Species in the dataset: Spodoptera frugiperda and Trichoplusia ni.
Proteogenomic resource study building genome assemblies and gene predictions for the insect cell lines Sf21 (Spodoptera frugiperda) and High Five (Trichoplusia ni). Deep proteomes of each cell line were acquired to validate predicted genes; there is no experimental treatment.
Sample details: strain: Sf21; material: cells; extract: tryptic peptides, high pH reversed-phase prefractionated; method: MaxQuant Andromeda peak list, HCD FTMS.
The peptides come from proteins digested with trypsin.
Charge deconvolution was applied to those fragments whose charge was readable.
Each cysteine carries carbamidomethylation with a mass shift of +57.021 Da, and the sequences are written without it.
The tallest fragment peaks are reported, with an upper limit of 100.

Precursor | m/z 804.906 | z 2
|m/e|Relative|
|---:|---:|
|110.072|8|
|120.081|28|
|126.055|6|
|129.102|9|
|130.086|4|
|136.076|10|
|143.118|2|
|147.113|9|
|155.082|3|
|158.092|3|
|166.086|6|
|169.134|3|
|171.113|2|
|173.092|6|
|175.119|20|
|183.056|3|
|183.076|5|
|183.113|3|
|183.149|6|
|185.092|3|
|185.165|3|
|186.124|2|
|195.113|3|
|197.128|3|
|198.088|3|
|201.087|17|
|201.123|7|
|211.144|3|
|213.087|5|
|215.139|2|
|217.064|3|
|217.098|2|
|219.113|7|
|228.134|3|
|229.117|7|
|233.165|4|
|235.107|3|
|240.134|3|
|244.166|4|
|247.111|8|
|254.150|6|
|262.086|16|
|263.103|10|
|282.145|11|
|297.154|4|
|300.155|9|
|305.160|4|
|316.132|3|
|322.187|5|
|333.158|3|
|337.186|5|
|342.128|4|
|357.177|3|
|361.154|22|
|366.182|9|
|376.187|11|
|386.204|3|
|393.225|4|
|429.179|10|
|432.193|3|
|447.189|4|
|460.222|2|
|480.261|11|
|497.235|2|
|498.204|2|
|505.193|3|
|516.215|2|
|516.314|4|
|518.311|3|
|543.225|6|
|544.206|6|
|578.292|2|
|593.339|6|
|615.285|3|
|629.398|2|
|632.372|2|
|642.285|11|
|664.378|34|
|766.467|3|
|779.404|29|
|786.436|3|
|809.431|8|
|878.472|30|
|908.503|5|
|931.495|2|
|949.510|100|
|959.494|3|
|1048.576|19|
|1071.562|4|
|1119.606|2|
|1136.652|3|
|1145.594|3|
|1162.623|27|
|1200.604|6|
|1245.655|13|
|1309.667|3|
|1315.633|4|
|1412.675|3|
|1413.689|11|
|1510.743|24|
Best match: EAVM[+15.9949]NVAVDALSAFR
How sure: 0.99
Formula: C69H113N19O23S
Calculated mass: 1607.7977 Da
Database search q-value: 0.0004
Precursor neutral mass: 1607.797 Da
Stretches of unproven order: E1-A2
Marked peaks:
mz,ion
120.081,imm. F
143.118,internal-AV-CO
158.092,y1-NH3
171.113,internal-AV
173.092,a2
175.119,y1
183.076,b2-H2O
183.113,internal-LS-H2O
201.087,b2
201.123,internal-LS
219.113,internal-AF
247.111,internal-VM[+15.9949]
262.086,internal-M[+15.9949]N
282.145,b3-H2O
300.155,b3
305.160,y2-NH3
322.187,y2
357.177,internal-AVDA
361.154,internal-VM[+15.9949]N
393.225,y3
429.179,b4-H2O
432.193,internal-AVM[+15.9949]N
447.189,b4
460.222,internal-VM[+15.9949]NV
480.261,y4
497.235,b5-CH4SO
543.225,b5-H2O
544.206,b5-NH3
593.339,y5
642.285,b6-H2O
664.378,y6
779.404,y7
878.472,y8
931.495,y9-H2O
949.510,y9
1048.576,y10
1145.594,y11-NH3
1162.623,y11
1245.655,y12-CH4SO
1309.667,y12